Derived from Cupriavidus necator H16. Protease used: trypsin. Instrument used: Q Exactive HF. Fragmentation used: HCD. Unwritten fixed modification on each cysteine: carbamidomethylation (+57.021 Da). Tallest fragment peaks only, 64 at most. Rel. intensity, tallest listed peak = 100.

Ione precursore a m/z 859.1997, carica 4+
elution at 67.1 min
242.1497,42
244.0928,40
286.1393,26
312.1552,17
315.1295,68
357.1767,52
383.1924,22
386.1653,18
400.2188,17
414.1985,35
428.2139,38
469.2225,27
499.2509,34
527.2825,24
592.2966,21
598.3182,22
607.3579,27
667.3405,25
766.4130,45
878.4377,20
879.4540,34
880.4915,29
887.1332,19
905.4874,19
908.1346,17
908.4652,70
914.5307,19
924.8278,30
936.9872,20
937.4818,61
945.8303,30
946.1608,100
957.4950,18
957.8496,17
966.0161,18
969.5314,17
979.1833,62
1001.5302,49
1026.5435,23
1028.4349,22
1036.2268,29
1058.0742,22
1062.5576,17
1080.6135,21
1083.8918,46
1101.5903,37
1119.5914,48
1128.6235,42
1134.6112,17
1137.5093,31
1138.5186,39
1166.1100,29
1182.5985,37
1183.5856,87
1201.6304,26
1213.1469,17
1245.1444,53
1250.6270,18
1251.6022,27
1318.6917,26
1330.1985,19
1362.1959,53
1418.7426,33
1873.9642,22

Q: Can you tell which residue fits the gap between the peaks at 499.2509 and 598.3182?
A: Gap 99.0673: valine (V), residue mass 99.0684.

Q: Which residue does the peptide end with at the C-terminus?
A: R, arginine.

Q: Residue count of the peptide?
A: Residues: 31.

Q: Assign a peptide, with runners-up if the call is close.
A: {"ALGDAAVLSFSAESIKPLITEHPELIFN(+0.98)FM(+15.99)R": "highly likely"}

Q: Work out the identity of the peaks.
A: 242.1497: b3, 244.0928: int(GDA), 286.1393: int(LGD), 315.1295: int(GDAA), 357.1767: b4, 400.2188: a5, 428.2139: b5, 469.2225: y3, 499.2509: b6, 592.2966: y9++, 598.3182: b7, 879.4540: y22+++, 905.4874: y15-CH4SO++, 908.4652: y23+++, 937.4818: y15++, 946.1608: y24+++, 957.4950: y7, 969.5314: y16-CH4SO++, 979.1833: y25+++, 1001.5302: y16++, 1026.5435: y27+++, 1058.0742: y17++, 1083.8918: y29+++, 1101.5903: y18++, 1119.5914: y9-CH4SO, 1166.1100: y19++, 1183.5856: y9, 1201.6304: y20++, 1213.1469: y21-CH4SO++, 1245.1444: y21++, 1318.6917: y22++, 1330.1985: y23-CH4SO++, 1362.1959: y23++, 1418.7426: y24++, 1873.9642: y15

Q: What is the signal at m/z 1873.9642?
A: What appears at m/z 1873.9642 is y15, namely the last 15 residues (PLITEHPELIFNFMR), charge 1+.

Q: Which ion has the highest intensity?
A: m/z 946.1608 represents y24+++, namely the last 24 residues (LSFSAESIKPLITEHPELIFNFMR), charge 3+.

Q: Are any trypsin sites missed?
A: No missed cleavages.

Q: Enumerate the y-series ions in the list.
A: y3, y7, y9, y15, y16, y17, y18, y19, y20, y21, y22, y23, y24, y25, y27 and y29.